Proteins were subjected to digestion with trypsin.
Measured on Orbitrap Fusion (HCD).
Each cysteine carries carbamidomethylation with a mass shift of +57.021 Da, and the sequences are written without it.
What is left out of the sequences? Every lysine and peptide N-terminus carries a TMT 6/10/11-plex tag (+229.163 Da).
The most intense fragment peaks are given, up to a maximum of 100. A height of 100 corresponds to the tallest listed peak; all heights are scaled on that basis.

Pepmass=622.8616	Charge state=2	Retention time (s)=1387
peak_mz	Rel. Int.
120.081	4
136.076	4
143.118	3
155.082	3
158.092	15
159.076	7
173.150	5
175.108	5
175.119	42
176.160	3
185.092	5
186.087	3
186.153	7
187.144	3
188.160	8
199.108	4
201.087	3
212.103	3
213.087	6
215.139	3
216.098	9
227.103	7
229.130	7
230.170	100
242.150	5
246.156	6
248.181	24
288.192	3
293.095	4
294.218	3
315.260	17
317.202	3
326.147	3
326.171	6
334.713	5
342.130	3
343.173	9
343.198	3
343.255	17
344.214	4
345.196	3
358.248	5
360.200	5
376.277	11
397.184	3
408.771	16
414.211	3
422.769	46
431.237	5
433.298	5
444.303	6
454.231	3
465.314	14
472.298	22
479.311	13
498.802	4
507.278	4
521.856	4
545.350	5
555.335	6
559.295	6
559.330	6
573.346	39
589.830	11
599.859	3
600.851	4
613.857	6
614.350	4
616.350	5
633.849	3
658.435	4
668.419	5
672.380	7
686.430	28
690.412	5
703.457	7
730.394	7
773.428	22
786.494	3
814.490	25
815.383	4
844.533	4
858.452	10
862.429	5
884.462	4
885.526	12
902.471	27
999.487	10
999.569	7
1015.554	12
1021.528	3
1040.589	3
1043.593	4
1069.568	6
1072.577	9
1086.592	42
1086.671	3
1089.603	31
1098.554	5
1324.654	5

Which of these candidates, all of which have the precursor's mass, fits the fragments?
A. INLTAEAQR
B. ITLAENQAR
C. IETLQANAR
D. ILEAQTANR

Candidate C.

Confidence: 0.99
Peak assignments: y1+ (175.12); y2+ (246.16); y3+ (360.20); y4+ (431.24); y5+ (559.30); y6+ (672.38); y7+ (773.43); y8+ (902.47); b1+ (343.26); b2+ (472.30); b3+ (573.35); b4+ (686.43); b5+ (814.49); b6+ (885.53); b7+ (999.57); y1-NH3+ (158.09); y2-NH3+ (229.13); y3-NH3+ (343.17); y4-NH3+ (414.21); y8-H2O+ (884.46); b3-H2O+ (555.34); b4-H2O+ (668.42); a1+ (315.26); a2+ (444.30); a3+ (545.35); a4+ (658.44); a5+ (786.49); p-H2O++ (613.86); p-NH3++ (614.35); int(TLQ) (343.20); intact tag (230.17)